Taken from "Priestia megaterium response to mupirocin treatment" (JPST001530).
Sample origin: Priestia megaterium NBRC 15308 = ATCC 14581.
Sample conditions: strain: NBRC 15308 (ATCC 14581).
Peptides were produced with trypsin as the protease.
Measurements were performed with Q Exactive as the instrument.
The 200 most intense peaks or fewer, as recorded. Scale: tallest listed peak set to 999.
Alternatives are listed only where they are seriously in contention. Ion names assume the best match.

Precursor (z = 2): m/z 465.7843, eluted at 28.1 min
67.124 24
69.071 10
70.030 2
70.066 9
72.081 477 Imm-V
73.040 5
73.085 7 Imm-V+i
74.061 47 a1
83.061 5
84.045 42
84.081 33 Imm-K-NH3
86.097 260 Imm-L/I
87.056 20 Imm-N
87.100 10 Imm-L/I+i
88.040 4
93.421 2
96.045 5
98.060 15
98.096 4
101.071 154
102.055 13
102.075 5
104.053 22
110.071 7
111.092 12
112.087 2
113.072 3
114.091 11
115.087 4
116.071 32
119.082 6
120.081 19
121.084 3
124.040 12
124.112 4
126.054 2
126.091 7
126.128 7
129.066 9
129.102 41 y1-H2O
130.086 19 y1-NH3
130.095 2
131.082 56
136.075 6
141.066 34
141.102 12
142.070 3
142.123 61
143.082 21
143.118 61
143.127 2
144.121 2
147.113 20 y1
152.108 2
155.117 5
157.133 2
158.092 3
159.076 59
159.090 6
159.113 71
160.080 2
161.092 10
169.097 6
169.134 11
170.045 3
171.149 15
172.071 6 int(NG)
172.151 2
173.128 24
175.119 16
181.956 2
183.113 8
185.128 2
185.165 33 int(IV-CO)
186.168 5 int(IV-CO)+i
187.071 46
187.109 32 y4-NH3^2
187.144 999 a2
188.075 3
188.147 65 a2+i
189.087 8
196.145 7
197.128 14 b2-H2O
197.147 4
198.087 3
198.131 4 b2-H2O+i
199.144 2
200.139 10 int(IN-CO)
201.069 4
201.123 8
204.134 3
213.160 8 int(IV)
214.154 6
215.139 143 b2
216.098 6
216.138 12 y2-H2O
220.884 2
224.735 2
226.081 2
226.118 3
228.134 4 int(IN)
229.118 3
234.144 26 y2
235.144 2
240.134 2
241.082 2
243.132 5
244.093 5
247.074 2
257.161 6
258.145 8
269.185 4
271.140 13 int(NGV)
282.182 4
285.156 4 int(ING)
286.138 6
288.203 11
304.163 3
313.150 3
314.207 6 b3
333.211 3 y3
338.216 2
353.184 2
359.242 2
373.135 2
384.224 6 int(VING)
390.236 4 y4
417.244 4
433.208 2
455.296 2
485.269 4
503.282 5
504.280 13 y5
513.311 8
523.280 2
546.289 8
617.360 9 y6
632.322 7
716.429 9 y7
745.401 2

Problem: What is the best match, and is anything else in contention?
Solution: TIVINGVSK
Reliability: very high

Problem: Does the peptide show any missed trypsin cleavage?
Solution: No.

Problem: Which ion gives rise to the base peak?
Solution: m/z 187.144 = a2; the first 2 residues (TI), charge 1+, minus CO.

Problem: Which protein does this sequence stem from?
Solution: Aminotransferase (BG04_3606, A0A0B6ALA0), residues 225 to 233.

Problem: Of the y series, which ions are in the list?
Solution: y1, y2, y3, y4, y5, y6 and y7.